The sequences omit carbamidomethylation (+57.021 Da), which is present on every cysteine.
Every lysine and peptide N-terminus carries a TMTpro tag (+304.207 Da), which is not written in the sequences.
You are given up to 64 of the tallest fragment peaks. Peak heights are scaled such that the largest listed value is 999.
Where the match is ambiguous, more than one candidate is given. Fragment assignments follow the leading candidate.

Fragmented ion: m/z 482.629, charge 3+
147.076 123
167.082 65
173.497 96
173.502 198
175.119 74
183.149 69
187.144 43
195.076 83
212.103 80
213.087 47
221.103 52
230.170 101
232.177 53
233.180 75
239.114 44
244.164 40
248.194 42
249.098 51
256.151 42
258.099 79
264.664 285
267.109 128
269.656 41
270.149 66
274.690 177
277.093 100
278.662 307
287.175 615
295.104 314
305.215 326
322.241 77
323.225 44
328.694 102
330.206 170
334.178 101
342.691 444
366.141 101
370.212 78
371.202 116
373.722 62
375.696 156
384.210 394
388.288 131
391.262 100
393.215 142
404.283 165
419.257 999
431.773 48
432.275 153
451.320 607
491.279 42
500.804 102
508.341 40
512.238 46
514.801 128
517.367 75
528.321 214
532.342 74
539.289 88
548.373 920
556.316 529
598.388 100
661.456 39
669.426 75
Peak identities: 451.320 is y1 | 548.373 is y2 | 274.690 is y2^2 | 661.456 is y3 | 419.257 is b1 | 556.316 is b2 | 278.662 is b2^2 | 342.691 is b3^2 | 393.215 is b4^2 | 539.289 is b2-17 | 269.656 is b2-18^2 | 270.149 is b2-17^2 | 334.178 is b3-17^2 | 384.210 is b4-18^2 | 391.262 is a1 | 528.321 is a2 | 305.215 is intact tag
Best hit: NHQTLPK (95%)
Formula: C52[13C]14H110N14[15N]4O17
Theoretical neutral mass: 1444.8647 Da
Share of listed intensity explained: 52%
Backbone bonds with an ion: 6 of 6
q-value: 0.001
Source protein: Cationic amino acid transporter 3 (Slc7a3, O08812)
Neutral mass: 1444.865 Da
Stretches of unproven order: none

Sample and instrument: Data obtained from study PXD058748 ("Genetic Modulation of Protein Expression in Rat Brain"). Sample origin: Rattus norvegicus. Sample details: material: whole brain. The protein sample was treated with trypsin for digestion. MS2 spectra: HCD, acquired on Orbitrap Fusion.